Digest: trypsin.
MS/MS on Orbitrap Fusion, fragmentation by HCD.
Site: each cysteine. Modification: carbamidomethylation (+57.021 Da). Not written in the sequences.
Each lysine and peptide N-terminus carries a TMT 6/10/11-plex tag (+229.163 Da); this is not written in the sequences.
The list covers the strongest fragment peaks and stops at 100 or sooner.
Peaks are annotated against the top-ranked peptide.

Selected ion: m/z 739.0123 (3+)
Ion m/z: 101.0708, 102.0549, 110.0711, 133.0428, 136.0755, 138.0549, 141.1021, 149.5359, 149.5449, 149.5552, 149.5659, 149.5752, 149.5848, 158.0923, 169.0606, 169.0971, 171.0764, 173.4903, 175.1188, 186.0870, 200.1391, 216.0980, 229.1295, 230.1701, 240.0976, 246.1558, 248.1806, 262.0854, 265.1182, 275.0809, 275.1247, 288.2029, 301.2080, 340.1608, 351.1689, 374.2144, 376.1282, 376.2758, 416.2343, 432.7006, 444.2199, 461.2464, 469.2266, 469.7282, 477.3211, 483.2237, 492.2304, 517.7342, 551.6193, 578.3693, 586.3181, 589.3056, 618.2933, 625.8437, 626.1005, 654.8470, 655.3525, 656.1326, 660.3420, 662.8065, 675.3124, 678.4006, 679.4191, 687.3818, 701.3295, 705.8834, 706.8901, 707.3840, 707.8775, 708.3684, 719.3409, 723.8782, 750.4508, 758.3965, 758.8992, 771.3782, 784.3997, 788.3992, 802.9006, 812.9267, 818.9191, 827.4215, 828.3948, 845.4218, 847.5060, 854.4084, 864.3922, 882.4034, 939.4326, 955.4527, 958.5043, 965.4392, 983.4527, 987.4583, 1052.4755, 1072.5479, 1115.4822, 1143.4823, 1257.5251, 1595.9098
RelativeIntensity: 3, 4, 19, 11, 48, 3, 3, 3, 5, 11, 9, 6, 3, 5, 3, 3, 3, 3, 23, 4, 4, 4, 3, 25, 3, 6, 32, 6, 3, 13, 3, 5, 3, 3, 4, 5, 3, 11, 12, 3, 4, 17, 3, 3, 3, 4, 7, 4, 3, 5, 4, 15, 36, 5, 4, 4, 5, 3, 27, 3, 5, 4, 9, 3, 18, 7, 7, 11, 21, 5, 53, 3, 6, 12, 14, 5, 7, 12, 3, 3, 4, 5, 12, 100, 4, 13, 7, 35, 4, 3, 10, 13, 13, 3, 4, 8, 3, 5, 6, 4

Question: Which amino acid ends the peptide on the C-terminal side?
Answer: R, that is, arginine.

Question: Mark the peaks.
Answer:
101.0708	imm(Q)
133.0428	imm(C(cam))
136.0755	imm(Y)
158.0923	y1-NH3
175.1188	y1
186.0870	GQ internal
216.0980	QS internal
229.1295	y2-NH3
230.1701	cleaved tag
246.1558	y2
262.0854	TC internal
265.1182	TY internal
275.0809	CN internal
301.2080	b1
374.2144	y3
376.1282	TCN internal
416.2343	b2
444.2199	y4-NH3
461.2464	y4
589.3056	y5
618.2933	b4
660.3420	y6
701.3295	b5-H2O
719.3409	b5
771.3782	y7-NH3
788.3992	y7
828.3948	y8-NH3
845.4218	y8
854.4084	a6
864.3922	b6-H2O
882.4034	b6
955.4527	a7
958.5043	y9
965.4392	b7-H2O
983.4527	b7
1072.5479	y10
1115.4822	a8
1143.4823	b8
1257.5251	b9

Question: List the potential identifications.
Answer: ADSDTYTCNIGQAQSQAR
ID confidence: 0.99